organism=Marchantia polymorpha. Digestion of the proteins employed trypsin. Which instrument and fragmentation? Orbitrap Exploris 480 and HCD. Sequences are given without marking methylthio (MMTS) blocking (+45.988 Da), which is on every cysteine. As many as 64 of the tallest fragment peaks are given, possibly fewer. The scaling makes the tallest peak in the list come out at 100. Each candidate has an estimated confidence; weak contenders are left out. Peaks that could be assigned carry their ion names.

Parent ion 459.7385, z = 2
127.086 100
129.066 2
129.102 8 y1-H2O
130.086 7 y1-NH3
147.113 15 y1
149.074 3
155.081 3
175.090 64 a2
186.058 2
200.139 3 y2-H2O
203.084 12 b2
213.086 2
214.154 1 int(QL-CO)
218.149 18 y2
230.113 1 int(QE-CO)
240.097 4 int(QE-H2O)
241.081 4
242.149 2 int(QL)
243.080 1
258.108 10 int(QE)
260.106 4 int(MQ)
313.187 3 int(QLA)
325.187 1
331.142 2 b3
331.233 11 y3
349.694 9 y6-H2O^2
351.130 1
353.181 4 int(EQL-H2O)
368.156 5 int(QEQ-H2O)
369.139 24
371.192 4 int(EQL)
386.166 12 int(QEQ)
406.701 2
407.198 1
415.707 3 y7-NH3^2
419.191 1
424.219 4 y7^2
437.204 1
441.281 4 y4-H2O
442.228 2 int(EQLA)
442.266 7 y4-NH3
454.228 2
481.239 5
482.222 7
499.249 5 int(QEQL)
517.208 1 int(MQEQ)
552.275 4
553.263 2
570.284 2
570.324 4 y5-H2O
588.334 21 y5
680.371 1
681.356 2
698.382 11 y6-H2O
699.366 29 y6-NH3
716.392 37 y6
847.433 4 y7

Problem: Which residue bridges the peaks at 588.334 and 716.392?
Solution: Gap 128.058: glutamine (Q), residue mass 128.059.

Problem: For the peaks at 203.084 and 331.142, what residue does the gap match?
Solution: The step is 128.058; glutamine (Q) has residue mass 128.059 and matches it.

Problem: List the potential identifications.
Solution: AMQEQLAK, probability 99%